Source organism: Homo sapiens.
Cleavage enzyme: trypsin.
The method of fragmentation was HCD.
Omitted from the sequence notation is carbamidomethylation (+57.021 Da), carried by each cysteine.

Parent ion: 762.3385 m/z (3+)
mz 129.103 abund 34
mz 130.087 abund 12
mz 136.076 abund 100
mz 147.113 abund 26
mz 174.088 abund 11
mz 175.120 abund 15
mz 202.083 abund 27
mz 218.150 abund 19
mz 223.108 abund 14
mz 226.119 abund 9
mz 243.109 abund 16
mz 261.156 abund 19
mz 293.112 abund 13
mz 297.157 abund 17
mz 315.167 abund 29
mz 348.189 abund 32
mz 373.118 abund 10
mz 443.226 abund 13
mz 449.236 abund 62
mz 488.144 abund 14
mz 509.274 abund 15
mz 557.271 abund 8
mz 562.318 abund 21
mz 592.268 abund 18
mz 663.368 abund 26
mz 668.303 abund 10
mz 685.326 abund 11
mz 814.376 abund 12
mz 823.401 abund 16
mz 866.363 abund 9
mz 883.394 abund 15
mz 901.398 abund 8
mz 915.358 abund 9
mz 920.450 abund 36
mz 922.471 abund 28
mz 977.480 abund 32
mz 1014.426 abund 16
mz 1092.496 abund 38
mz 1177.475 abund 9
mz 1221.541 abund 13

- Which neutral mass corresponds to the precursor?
  The m/z less the proton mass (1.00728), all multiplied by 3, is 2283.994 Da.

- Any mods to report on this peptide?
  None.

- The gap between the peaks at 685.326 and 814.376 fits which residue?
  The difference is 129.050, which corresponds to glutamate (E), residue mass 129.043.

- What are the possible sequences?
  NSIQNQESYEDGPCTITSNK
Confidence: very strong, 99%

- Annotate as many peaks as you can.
  136.076: imm. Y, 449.236: y4, 1092.496: y10, 920.450: y8, 129.103: y1-H2O, 977.480: y9, 348.189: y3, 315.167: b3, 202.083: b2, 663.368: y6, 147.113: y1, 562.318: y5, 261.156: y2, 297.157: b3-H2O, 823.401: y7, 243.109: int QN, 883.394: b8-H2O, 443.226: b4, 293.112: int YE, 1221.541: y11, 130.087: y1-NH3, 814.376: b7, 174.088: a2, 685.326: b6, 668.303: b6-NH3, 557.271: b5, 901.398: b8

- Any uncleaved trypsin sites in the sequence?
  There are none.

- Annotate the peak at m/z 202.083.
  The peak at m/z 202.083 comes from b2, that is, the first 2 residues (NS), charge 1+.

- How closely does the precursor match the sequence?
  The calculated m/z equals 762.3377; accordingly, the error equals +1.0 ppm.